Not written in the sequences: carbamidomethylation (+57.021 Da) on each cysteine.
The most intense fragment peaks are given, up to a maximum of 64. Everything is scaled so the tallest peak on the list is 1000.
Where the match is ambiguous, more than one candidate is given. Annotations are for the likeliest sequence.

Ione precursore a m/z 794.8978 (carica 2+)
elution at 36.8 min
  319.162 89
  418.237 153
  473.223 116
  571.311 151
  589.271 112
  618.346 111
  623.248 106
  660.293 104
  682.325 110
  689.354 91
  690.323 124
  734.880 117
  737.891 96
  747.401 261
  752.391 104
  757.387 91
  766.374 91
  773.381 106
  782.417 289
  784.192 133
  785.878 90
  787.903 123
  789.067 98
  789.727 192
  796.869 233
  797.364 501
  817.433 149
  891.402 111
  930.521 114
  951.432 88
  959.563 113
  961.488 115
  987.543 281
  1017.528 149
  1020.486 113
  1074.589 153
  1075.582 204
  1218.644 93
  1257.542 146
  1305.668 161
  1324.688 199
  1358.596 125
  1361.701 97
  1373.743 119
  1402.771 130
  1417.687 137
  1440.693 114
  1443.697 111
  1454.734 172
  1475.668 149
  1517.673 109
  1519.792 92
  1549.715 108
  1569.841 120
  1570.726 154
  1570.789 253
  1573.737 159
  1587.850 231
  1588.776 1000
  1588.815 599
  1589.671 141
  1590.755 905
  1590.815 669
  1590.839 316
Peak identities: 319.162 -> y3 +DGK, 418.237 -> y4 +V, 618.346 -> y6 +TV, 817.433 -> y8 +AQ, 930.521 -> y9 +L, 987.543 -> y10 +G, 1074.589 -> y11 +S, 1324.688 -> y13 +SY, 785.878 -> parent-H2O^2
Rank 1: TYSYSGLAQTVVDGK
Estimated confidence: 90%
PTMs: none; Monoisotopic mass: 1587.7781 Da; Precursor error: +1.9 ppm; Backbone bonds with an ion: 8 of 14; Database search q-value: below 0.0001; Neutral mass: 1587.781 Da; Order not fixed by the main ion series: T1-Y2, S3-Y4, A8-Q9, T10-V11, D13-K15

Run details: Sample source (organism): Chryseobacterium nematophagum. Recorded for this sample: material: culture supernatant (secreted proteins); genotype: wild type; time: overnight culture; extract: TCA precipitation. Proteolysis was carried out with trypsin. Data were collected on timsTOF HT.